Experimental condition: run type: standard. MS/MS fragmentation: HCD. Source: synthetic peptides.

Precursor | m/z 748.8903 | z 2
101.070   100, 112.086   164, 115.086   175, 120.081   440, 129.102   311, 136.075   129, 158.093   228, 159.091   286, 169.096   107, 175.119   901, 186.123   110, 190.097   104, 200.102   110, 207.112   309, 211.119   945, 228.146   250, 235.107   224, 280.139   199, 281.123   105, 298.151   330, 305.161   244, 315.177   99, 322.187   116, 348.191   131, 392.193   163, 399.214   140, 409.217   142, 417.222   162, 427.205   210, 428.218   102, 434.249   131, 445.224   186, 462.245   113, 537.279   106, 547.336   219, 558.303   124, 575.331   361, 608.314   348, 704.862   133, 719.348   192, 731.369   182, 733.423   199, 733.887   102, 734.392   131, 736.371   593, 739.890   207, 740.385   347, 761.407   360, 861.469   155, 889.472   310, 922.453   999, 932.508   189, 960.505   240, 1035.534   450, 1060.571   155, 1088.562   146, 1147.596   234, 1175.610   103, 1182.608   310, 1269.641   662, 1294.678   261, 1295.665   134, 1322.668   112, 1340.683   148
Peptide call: ARSFLWQAQSFR [0.99]
Chemical formula: C69H101N21O17
Error: -1.6 ppm
Cleavages seen: 10 of 11
Order taken from the database: A1-R2
Peak labels:
175.119	y1
322.187	y2
409.217	y3
537.279	y4
608.314	y5
736.371	y6
922.453	y7
1035.534	y8
1182.608	y9
1269.641	y10
228.146	b2
315.177	b3
462.245	b4
575.331	b5
761.407	b6
889.472	b7
960.505	b8
1088.562	b9
1175.610	b10
1322.668	b11
158.093	y1-NH3
305.161	y2-NH3
392.193	y3-NH3
719.348	y6-NH3
704.862	y11-NH3 2+
211.119	b2-NH3
298.151	b3-NH3
445.224	b4-NH3
558.303	b5-NH3
434.249	a4
547.336	a5
861.469	a7
932.508	a8
1060.571	a9
1147.596	a10
739.890	p-H2O 2+
740.385	p-NH3 2+
200.102	internal-QA
207.112	internal-SF-CO
235.107	internal-SF
348.191	internal-SFL
101.070	immonium Q
112.086	immonium R-NH3
120.081	immonium F
159.091	immonium W